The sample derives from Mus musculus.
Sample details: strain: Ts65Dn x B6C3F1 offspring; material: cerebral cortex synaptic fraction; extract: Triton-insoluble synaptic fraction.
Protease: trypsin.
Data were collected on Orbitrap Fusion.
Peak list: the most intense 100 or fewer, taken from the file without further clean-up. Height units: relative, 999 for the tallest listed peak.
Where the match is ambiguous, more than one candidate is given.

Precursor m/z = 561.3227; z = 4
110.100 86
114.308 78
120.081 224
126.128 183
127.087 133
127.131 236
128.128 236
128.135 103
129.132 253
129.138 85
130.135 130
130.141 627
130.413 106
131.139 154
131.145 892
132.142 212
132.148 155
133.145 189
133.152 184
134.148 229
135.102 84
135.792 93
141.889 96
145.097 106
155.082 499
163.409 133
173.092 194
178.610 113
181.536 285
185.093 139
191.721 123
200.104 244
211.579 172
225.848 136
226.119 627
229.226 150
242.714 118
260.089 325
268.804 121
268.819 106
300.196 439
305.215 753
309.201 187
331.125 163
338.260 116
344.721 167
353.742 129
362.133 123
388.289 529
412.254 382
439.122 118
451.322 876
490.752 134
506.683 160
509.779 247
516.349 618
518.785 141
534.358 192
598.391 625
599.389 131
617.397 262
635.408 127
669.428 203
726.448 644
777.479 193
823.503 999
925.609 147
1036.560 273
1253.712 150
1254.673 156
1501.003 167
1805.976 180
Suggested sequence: K(tmtpro)TTAASGDLAQAPGAFK(tmtpro), 98%
Molecular formula: C87[13C]14H166N22[15N]4O30
Mass error: +0.1 ppm
Backbone bonds with an ion: 9 of 16
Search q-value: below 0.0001
Protein match: Microtubule-associated protein 2 (Map2, P20357)
Protein positions: 1510-1526
Protein's organism: Mus musculus
Ions assigned:
451.322: y1
598.391: y2
669.428: y3
726.448: y4
823.503: y5
412.254: y5++
534.358: b2
635.408: b3
777.479: b5
1036.560: b8
518.785: b8++
516.349: b2-H2O
617.397: b3-H2O
309.201: b3-H2O++
344.721: b4-H2O++
509.779: b8-H2O++
127.087: internal PG-CO
145.097: internal TA-CO
155.082: internal PG
173.092: internal TA
200.104: internal AQ
226.119: internal APG
260.089: internal SGD
331.125: internal ASGD
120.081: imm F
305.215: whole tag
126.128: reporter
127.131: reporter
128.128: reporter
128.135: reporter
129.132: reporter
129.138: reporter
130.135: reporter
130.141: reporter
131.139: reporter
131.145: reporter
132.142: reporter
132.148: reporter
133.145: reporter
133.152: reporter
134.148: reporter
599.389: y2 M+1